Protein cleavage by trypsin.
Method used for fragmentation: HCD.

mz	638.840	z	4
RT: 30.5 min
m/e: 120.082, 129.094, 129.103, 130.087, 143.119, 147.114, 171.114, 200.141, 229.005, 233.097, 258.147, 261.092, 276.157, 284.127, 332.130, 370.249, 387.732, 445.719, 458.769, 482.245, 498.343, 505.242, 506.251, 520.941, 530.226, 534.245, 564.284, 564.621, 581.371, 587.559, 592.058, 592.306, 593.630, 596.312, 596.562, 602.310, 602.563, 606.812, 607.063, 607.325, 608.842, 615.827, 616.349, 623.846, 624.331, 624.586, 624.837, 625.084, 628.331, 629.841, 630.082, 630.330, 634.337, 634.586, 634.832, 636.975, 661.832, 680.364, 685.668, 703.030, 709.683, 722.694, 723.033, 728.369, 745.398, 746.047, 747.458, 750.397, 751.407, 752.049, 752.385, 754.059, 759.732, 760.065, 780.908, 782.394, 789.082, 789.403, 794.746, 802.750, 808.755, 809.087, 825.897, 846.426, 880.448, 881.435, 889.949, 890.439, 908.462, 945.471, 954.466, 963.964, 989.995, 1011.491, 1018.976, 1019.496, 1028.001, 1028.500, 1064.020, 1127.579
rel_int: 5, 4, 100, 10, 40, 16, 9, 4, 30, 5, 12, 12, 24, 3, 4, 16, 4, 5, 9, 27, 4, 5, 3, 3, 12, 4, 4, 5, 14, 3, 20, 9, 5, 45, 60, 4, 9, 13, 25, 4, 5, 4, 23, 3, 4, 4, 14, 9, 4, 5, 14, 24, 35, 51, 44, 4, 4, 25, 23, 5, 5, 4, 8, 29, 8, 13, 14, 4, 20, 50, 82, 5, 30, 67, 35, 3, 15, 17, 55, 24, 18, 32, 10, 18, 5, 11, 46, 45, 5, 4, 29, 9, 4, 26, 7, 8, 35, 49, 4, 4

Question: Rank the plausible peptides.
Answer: GLKAKFESMAEEKRKREEEEK, probability 99%

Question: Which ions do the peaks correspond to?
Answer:
m/z 129.103: y1-H2O
m/z 752.385: y18^3+i
m/z 760.065: b19^3+i
m/z 596.562: y19^4+i
m/z 794.746: y19^3
m/z 634.586: precursor-NH3^4
m/z 752.049: y18^3
m/z 1028.500: y16^2+i
m/z 889.949: y14^2
m/z 596.312: y19^4
m/z 634.832: precursor-NH3^4+i
m/z 143.119: a2
m/z 634.337: precursor-H2O^4
m/z 1028.001: y16^2
m/z 780.908: y12^2
m/z 759.732: b19^3
m/z 728.369: y17^3
m/z 954.466: y15^2
m/z 276.157: y2
m/z 802.750: b20^3
m/z 616.349: y9^2
m/z 685.668: y16^3
m/z 846.426: y13^2
m/z 147.114: y1
m/z 370.249: b4
m/z 258.147: y2-H2O
m/z 881.435: y14-NH3^2
m/z 130.087: y1-NH3
m/z 171.114: b2
m/z 1019.496: y16-NH3^2
m/z 120.082: imm F
m/z 564.621: y13^3
m/z 593.630: y14^3
m/z 387.732: b7^2
m/z 498.343: b5
m/z 624.586: y20^4
m/z 332.130: int MAE
m/z 564.284: y18^4
m/z 945.471: y15-H2O^2
m/z 534.245: y4
m/z 520.941: y12^3